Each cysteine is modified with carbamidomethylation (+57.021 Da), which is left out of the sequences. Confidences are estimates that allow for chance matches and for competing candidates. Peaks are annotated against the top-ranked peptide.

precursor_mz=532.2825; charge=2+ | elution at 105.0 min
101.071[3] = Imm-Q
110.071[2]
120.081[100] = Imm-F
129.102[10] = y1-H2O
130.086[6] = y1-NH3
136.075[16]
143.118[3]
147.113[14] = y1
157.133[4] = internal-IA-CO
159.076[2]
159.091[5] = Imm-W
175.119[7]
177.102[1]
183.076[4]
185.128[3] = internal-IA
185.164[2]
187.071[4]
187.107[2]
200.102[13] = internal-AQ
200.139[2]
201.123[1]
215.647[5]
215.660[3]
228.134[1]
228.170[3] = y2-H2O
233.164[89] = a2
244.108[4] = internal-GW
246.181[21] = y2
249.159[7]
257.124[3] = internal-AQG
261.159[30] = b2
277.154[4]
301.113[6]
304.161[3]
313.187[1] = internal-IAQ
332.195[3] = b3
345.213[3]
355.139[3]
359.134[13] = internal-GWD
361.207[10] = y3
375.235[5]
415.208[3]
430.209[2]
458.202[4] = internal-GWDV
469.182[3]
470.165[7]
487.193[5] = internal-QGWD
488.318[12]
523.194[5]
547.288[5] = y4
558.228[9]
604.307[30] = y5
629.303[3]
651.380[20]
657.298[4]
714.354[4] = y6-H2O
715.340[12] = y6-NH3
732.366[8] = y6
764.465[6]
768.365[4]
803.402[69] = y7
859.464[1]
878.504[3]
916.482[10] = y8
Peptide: FIAQGWDVK (prob. 0.50); else FLAQGWDVK (prob. 0.50)
Mass alone cannot separate the I and L versions.

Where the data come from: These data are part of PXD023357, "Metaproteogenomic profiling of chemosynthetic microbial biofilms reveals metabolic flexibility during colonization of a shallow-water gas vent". The sample: organism: microbial mat metagenome (Epsilon- and Gammaproteobacteria); material: filamentous microbial biofilm; setting: shallow-water marine gas vent, about 3 m depth; extract: total protein, Laemmli buffer and urea, in-gel trypsin digest; method: label-free nanoLC-MS/MS, C18, Q Exactive HF, data-dependent acquisition. The proteins were cleaved with trypsin.